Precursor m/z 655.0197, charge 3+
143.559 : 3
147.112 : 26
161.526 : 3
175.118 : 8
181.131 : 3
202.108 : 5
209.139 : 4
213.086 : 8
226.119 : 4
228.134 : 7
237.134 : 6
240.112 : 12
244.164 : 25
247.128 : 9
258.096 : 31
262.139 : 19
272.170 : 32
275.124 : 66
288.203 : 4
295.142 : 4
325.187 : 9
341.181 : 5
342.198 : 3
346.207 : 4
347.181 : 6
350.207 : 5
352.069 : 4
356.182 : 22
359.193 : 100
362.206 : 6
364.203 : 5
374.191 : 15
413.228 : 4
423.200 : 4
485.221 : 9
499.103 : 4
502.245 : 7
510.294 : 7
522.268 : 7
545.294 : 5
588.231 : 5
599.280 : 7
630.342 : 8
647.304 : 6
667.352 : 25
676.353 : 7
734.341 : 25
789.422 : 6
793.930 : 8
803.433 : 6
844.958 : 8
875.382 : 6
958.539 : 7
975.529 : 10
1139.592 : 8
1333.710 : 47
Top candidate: HHVQKPPPQQQLSVPDK (prob. 99%)
Cleavages seen: 10 of 16
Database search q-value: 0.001
Measured neutral mass: 1962.037 Da
Order not shown by the fragments: P8-L12, S13-V14
Peak identities:
147.112  y1
209.139  internal HV-CO
213.086  internal PD
226.119  internal PQ
228.134  internal VQ
237.134  internal HV
247.128  a2
262.139  y2
275.124  b2
341.181  y3-H2O
356.182  b3-H2O
359.193  y3
364.203  b6++
374.191  b3
485.221  b4-NH3
502.245  b4
545.294  y5
630.342  b5
667.352  y12++
793.930  b14-H2O++
844.958  y15++
1139.592  y10
1333.710  y12

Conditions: The biological material was derived from Arabidopsis thaliana. Peptides were generated by digestion with trypsin.